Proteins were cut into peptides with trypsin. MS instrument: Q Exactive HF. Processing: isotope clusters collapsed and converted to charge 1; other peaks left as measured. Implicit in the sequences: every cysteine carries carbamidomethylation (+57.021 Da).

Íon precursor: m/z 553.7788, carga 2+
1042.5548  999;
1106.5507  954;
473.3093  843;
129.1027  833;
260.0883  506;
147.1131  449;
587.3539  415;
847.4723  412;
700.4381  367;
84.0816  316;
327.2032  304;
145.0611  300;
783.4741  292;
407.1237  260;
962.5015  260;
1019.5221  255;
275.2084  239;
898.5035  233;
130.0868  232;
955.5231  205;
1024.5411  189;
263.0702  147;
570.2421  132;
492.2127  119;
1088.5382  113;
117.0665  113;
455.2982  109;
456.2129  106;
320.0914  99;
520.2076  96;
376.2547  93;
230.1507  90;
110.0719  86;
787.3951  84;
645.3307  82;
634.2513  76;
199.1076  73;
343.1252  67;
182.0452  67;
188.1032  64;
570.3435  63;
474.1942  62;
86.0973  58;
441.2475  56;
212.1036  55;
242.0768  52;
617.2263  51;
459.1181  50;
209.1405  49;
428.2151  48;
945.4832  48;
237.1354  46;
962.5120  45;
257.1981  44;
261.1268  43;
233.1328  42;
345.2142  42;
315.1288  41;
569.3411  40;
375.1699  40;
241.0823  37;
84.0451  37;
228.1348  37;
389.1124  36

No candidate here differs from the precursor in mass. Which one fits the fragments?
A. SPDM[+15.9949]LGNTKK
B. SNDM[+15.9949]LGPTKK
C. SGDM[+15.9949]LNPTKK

Option C, SGDM[+15.9949]LNPTKK. Ion matches (b and y): 4 for A, 6 for B and 14 for C.

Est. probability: 99%
Identified fragments:
Imm-K-17: 84.0816
Imm-L/I: 86.0973
a2: 117.0665
y1-18: 129.1027
y1-17: 130.0868
b2: 145.0611
y1: 147.1131
int(PT): 199.1076
int(NP): 212.1036
int(LN): 228.1348
int(TK): 230.1507
int(M[+15.9949]L-28): 233.1328
b3-18: 242.0768
y2-18: 257.1981
b3: 260.0883
int(M[+15.9949]L): 261.1268
int(DM[+15.9949]): 263.0702
y2: 275.2084
int(GDM[+15.9949]): 320.0914
int(PTK): 327.2032
b4-64: 343.1252
int(M[+15.9949]LN): 375.1699
y3: 376.2547
b4-18: 389.1124
b4: 407.1237
int(NPTK): 441.2475
y4-18: 455.2982
b5-64: 456.2129
y4: 473.3093
a5: 492.2127
b5: 520.2076
y5-18: 569.3411
y5: 587.3539
b6-17: 617.2263
b6: 634.2513
y6: 700.4381
y7-64: 783.4741
y7: 847.4723
y8-64: 898.5035
y9-64: 955.5231
y8: 962.5015
y9: 1019.5221
p: 1106.5507